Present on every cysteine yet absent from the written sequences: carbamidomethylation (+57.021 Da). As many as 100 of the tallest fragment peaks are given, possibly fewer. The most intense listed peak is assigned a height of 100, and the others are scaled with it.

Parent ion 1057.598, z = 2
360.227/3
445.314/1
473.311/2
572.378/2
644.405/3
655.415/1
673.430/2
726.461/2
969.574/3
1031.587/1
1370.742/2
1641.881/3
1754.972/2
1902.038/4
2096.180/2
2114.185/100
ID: VIFIVTAGETNPLDKEVLR
Posterior probability: 0.99
PTMs: none | Elemental formula: C96H160N24O29 | Theoretical neutral mass: 2113.1783 Da | Protein match: Collagen alpha-5(VI) chain (Col6a5, A6H584)
Marked peaks:
360.227  b3
473.311  b4
572.378  b5
644.405  y5
655.415  b6-H2O
673.430  b6
726.461  b7-H2O
969.574  y8
1031.587  b10
1370.742  y12
1641.881  y15
1754.972  y16
1902.038  y17
2114.185  precursor

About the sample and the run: The sample was taken from Mus musculus. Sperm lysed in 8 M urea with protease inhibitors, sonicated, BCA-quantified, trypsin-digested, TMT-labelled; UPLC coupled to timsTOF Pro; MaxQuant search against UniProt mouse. Sample details: material: sperm from caudal epididymis; time: 8 weeks old; multiplexed genotypes: Tmem232 knockout and wild type. The peptides result from digestion with trypsin. Data were collected on timsTOF Pro. Processing: isotope clusters collapsed and converted to charge 1; other peaks left as measured.